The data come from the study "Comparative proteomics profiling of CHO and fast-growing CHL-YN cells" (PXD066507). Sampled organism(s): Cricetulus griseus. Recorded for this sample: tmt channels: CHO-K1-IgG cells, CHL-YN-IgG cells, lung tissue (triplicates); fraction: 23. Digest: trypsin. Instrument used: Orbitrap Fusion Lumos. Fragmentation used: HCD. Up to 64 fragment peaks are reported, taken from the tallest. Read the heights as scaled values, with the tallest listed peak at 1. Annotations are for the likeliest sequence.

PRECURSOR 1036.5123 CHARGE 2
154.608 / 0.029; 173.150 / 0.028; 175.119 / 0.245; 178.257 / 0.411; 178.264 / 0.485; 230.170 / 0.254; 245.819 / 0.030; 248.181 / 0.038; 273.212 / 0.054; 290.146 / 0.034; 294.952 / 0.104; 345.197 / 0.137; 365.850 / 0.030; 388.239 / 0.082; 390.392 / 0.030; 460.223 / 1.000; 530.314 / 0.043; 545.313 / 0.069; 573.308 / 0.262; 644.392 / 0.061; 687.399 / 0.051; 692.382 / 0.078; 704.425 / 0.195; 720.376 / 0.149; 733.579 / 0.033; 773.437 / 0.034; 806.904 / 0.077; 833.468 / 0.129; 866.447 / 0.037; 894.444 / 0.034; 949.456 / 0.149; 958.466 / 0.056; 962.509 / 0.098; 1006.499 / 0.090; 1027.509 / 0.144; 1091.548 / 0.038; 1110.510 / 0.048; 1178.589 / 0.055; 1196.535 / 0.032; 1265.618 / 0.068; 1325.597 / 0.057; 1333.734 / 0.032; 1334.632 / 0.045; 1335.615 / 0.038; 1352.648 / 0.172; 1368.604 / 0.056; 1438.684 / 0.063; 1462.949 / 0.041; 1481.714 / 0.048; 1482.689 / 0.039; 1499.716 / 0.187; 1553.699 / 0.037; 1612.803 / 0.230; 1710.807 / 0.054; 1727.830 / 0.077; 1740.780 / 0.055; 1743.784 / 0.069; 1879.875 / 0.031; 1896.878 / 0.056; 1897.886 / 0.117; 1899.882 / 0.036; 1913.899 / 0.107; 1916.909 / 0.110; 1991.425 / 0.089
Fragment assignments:
175.119 y1
290.146 y2
704.425 y4
833.468 y5
962.509 y6
1091.548 y7
1178.589 y8
1265.618 y9
1352.648 y10
1499.716 y11
1612.803 y12
806.904 y12++
1727.830 y13
345.197 b1
460.223 b2
573.308 b3
720.376 b4
894.444 b6
1110.510 b8
1368.604 b10
949.456 b13++
687.399 y4-NH3
1334.632 y10-H2O
1335.615 y10-NH3
1481.714 y11-H2O
1482.689 y11-NH3
1710.807 y13-NH3
545.313 a3
692.382 a4
866.447 a6
1027.509 p-H2O++
530.314 GK[TMT6plex]D internal
230.170 tag ion
Best match: [TMT6plex]-DDIFSSSEEEGK[TMT6plex]DR [confident]
PTMs: a TMT 6/10/11-plex tag on the N-terminus and a TMT 6/10/11-plex tag on K12
Monoisotopic mass: 2071.0111 Da
Error: -0.5 ppm
Order not shown by the fragments: G11-K12